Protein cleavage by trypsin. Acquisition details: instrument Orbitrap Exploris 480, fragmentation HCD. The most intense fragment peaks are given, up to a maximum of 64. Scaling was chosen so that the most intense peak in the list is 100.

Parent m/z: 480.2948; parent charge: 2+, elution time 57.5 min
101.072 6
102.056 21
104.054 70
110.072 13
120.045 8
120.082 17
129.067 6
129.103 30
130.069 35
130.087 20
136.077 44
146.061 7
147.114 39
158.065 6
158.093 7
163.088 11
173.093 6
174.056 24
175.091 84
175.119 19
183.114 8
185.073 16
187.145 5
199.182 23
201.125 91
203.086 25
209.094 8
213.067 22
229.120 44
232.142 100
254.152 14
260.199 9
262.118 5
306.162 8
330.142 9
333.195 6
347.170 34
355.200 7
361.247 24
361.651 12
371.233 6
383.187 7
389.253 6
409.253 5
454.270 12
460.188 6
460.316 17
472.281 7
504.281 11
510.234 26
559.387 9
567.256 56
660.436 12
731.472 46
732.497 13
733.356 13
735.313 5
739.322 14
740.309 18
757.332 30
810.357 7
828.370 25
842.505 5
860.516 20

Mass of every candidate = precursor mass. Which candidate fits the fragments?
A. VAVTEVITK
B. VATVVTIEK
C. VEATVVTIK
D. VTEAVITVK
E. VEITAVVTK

C = VEATVVTIK.

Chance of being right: 0.99
Marked peaks:
147.11	y1
260.20	y2
361.25	y3
460.32	y4
559.39	y5
660.44	y6
731.47	y7
860.52	y8
229.12	b2
129.10	y1-H2O
130.09	y1-NH3
842.51	y8-H2O
201.13	a2
371.23	internal ATVV
102.06	immonium E